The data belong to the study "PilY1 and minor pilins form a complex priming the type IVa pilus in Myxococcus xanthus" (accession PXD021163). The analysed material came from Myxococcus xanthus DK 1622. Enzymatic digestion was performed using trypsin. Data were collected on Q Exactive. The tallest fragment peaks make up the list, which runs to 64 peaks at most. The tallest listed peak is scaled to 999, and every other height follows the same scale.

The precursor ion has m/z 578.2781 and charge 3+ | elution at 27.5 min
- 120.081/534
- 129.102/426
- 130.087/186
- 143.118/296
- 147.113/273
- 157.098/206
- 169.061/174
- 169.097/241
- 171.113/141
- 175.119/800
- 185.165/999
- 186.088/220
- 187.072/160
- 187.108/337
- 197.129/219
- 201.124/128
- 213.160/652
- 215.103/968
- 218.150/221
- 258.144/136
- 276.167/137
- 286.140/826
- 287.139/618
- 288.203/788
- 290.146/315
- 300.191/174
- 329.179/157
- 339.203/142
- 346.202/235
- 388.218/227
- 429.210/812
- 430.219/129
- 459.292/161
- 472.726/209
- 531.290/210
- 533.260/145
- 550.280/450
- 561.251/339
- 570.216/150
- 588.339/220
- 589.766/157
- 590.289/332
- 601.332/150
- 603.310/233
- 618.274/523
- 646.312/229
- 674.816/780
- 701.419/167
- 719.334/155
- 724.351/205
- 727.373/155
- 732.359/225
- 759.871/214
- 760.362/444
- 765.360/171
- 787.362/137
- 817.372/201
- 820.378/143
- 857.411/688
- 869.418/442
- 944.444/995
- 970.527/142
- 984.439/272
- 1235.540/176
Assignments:
ion	m/z
y_1	175.119
a_2	187.108
b_2	215.103
a_3	258.144
b_3	286.140
y_2	290.146
y_9++	561.251
y_10++	589.766
y_5	603.310
y_11++	618.274
y_12++	674.816
y_13++	724.351
y_6	732.359
y_14++	759.871
y_7	869.418
y_8	984.439
y_11	1235.540
Candidate: VDAVLGGHDHEALEDR
P(correct): 99%
Elemental formula: C72H113N23O27
Error: -3.0 ppm
Intensity explained: 33%
Bonds covered: 12 of 15
Further peaks fit a co-eluting peptide: VLSPNDQDLR, charge 2, m/z 578.80; its peaks: b_2 213.160, y_2 288.203, b_3 300.191, y_4 531.290, y_5 646.312, y_6 760.362, y_7 857.411, y_8 944.444